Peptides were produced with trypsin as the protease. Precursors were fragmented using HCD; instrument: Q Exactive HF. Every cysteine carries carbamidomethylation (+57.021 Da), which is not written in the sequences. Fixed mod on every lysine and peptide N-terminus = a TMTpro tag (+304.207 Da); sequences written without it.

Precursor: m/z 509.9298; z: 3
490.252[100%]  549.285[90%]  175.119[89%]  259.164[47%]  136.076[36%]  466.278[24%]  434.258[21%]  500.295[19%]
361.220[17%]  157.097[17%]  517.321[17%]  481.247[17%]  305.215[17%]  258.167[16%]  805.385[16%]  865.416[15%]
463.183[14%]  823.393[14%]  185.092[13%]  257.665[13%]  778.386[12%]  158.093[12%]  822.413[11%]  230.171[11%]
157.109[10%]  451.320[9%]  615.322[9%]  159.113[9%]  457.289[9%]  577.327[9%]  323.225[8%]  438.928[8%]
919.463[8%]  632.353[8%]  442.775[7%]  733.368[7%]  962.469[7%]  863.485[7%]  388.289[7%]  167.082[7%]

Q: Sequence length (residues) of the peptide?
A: It has 10 residues.

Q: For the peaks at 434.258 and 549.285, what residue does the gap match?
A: Here the gap is 115.027, a match for aspartate (D) with its residue mass of 115.027.

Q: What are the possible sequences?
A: EDPSYDSVRR
Reliability: secure, 99%

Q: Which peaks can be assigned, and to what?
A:
175.119	y1
517.321	y4
259.164	y4^2
632.353	y5
490.252	y8^2
434.258	b1
549.285	b2
733.368	b4
157.109	y1-H2O
158.093	y1-NH3
500.295	y4-NH3
615.322	y5-NH3
778.386	y6-NH3
865.416	y7-NH3
962.469	y8-NH3
481.247	y8-H2O^2
157.097	int(PS-CO)
167.082	int(PS-H2O)
185.092	int(PS)
463.183	int(DPSY)
136.076	Imm-Y
305.215	intact tag

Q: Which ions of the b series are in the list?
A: b1, b2 and b4.